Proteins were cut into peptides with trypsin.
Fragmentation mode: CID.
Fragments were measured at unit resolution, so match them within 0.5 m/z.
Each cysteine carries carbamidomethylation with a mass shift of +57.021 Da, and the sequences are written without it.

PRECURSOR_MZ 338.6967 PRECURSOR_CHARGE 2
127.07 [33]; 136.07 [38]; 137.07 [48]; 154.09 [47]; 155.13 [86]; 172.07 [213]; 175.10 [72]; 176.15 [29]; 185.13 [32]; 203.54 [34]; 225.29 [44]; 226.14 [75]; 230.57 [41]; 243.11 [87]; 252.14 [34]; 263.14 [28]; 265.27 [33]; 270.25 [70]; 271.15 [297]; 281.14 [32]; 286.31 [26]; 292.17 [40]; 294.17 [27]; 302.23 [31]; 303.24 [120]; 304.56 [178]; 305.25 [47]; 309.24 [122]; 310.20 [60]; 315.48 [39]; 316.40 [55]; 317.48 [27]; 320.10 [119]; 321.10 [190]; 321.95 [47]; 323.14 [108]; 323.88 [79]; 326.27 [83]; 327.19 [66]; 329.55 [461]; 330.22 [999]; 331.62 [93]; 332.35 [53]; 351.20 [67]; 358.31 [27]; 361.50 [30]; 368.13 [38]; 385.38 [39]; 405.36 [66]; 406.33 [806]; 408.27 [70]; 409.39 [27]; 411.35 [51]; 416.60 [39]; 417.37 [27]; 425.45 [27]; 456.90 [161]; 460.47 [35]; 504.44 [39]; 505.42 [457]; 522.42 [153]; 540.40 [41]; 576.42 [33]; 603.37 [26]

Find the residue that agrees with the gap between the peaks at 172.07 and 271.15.
Taking the difference yields 99.08, in agreement with valine (V), residue mass 99.07.

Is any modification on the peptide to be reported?
Yes, the peptide has a heavy SILAC label on K7.

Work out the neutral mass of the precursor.
It comes to 675.379 Da, via (m/z − 1.00728) × 2.

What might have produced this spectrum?
GNVPGPK[Label:13C(6)15N(2)]
Probability correct: 99%

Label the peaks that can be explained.
155.13 -> y1; 252.14 -> y2; 309.24 -> y3; 406.33 -> y4; 505.42 -> y5; 172.07 -> b2; 271.15 -> b3; 368.13 -> b4; 522.42 -> b6; 292.17 -> y3-NH3; 154.09 -> b2-H2O; 351.20 -> b4-NH3; 408.27 -> b5-NH3; 243.11 -> a3; 329.55 -> precursor-H2O²⁺; 409.39 -> b5-NH3 iso1

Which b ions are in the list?
b2, b3, b4 and b6.

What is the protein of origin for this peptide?
Large ribosomal subunit protein uL3 (rplC, A6QJ92), residues 199 to 205.

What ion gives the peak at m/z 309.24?
At m/z 309.24 the ion is y3, which denotes the last 3 residues (GPK), charge 1+.